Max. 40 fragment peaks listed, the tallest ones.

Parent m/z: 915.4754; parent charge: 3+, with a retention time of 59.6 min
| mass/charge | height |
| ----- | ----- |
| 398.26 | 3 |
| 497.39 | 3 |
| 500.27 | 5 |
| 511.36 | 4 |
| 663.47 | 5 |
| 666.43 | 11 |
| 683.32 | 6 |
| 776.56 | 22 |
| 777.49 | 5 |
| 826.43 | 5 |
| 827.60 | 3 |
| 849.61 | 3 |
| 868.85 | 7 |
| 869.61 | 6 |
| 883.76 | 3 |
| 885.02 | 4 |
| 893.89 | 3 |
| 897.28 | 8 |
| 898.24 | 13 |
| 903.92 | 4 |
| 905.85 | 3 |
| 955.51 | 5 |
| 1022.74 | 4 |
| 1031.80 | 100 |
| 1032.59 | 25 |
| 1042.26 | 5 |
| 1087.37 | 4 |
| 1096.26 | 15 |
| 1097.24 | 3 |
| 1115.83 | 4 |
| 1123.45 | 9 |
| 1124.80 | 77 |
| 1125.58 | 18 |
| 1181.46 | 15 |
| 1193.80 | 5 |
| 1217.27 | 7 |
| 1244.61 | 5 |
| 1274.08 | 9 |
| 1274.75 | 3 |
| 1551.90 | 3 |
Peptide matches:
  VVNALGEPLDGKPPISTTEYYPVER	99%
PTMs: none; Chemical formula: C124H194N30O40; Monoisotopic mass: 2743.4069 Da; Mass error: -0.9 ppm; Matched intensity: 71%; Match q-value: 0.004; Source protein: ATP synthase subunit alpha (atpA, A0A1M6DXS7); Residues: 198-222; Neutral mass: 2743.404 Da
Marked peaks:
ion	m/z
y18(2+)	1031.80
y20(2+)	1124.80
y13(2+)	776.56
y21(2+)	1181.46
y19(2+)	1096.26
b7-NH3	666.43
y23(2+)	1274.08
b21(2+)	1123.45
y15(2+)	868.85
b7	683.32
y10	1244.61
y6	826.43
y4	500.27
b12	1193.80
y7	955.51
y5	663.47
y18-H2O(2+)	1022.74
b5	497.39
y13	1551.90
y6 iso1	827.60

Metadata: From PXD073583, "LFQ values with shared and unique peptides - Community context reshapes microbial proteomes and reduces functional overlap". The proteins had been digested by trypsin. Peptide fragmentation: CID. Fragment tolerance: 0.5 m/z.